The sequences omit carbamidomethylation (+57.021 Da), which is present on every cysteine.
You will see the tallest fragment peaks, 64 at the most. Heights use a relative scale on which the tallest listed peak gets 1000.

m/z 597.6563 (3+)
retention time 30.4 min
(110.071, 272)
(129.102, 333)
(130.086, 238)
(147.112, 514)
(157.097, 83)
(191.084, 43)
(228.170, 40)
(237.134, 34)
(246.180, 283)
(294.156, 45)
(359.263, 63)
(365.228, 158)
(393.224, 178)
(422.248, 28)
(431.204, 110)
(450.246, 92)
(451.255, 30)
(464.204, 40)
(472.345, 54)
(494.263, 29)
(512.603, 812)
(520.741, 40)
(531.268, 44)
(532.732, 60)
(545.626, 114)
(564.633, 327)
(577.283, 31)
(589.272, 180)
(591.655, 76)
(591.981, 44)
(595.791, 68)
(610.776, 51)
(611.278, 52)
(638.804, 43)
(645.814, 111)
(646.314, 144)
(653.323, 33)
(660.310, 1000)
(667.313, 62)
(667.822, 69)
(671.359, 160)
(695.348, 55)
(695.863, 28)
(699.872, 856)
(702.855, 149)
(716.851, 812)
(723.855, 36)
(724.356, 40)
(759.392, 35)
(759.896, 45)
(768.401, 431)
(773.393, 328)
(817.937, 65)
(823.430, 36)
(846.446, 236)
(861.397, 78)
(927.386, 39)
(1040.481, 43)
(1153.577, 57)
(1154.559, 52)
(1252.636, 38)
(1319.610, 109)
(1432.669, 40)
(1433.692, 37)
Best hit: VGVHGPRTPCEEILVK
How sure: 99%
Mods: only the fixed ones | Bonds covered: 13 of 15 | Neutral mass: 1789.947 Da | Residues whose order the peaks leave open: P6-T8
Fragment annotation: 110.071 -> imm(H), 129.102 -> a2, 130.086 -> y1-NH3, 147.112 -> y1, 157.097 -> b2, 228.170 -> a3, 237.134 -> int(VH), 246.180 -> y2, 294.156 -> int(GVH), 359.263 -> y3, 365.228 -> a4, 393.224 -> b4, 422.248 -> a5, 450.246 -> b5, 451.255 -> b9++, 472.345 -> y4, 494.263 -> y8++, 512.603 -> y13+++, 531.268 -> b10++, 545.626 -> y14+++, 564.633 -> y15+++, 591.655 -> precursor-H2O+++, 591.981 -> precursor-NH3+++, 595.791 -> b11++, 660.310 -> b12++, 671.359 -> y11++, 699.872 -> y12++, 716.851 -> b13++, 759.392 -> y13-H2O++, 759.896 -> y13-H2O++ iso1, 768.401 -> y13++, 773.393 -> b14++, 817.937 -> y14++, 846.446 -> y15++, 1319.610 -> b12

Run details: This one is from Homo sapiens. Fragmentation was done with HCD.